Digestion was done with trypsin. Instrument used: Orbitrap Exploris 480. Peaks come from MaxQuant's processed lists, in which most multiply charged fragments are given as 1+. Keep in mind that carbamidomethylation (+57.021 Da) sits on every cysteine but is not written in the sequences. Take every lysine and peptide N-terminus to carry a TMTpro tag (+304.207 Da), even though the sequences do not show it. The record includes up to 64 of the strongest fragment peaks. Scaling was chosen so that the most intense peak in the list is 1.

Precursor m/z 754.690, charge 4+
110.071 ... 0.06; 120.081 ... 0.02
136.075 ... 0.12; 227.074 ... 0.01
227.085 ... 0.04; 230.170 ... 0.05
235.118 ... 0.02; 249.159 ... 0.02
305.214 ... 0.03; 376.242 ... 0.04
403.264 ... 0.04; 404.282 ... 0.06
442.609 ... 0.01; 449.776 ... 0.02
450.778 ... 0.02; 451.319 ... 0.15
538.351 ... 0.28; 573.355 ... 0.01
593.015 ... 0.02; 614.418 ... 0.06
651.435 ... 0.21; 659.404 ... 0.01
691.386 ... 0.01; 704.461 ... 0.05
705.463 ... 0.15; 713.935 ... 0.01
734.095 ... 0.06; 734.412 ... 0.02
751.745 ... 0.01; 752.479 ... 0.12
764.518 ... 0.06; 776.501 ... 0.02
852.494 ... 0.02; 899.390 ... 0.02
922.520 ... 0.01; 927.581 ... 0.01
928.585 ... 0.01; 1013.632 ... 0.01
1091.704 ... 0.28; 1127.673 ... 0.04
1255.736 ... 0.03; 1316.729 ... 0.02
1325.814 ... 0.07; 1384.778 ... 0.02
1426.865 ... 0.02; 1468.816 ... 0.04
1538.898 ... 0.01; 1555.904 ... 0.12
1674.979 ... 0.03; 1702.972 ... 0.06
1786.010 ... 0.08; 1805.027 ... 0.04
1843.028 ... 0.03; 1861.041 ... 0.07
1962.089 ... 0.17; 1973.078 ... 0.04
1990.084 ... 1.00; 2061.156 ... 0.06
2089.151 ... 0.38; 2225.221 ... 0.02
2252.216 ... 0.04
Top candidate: PGSIKPHTEFTGEVYILSK
How sure: 99%
Alternatives: n/a
Molecular formula: C121[13C]21H226N26[15N]6O38; Theoretical neutral mass: 3014.7262 Da; Bonds covered: 13 of 18; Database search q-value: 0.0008; Precursor neutral mass: 3014.731 Da; Stretches of unproven order: P1-I4, P6-H7, T11-G12
Ion assignments: 110.07 = immonium H; 120.08 = immonium F; 136.08 = immonium Y; 235.12 = int. PH; 305.21 = whole tag; 442.61 = b_7+++; 451.32 = y_1; 538.35 = y_2; 651.44 = y_3; 659.40 = b_4; 713.94 = b_8++; 764.52 = y_4; 922.52 = b_12-NH3++; 927.58 = y_5; 928.59 = y_5 isotope; 1091.70 = b_5; 1325.81 = b_7; 1426.87 = b_8; 1555.90 = b_9; 1674.98 = a_10; 1702.97 = b_10; 1786.01 = b_11-H2O; 1843.03 = b_12-H2O; 1861.04 = b_12; 1962.09 = a_13; 1990.08 = b_13; 2061.16 = a_14; 2089.15 = b_14; 2252.22 = b_15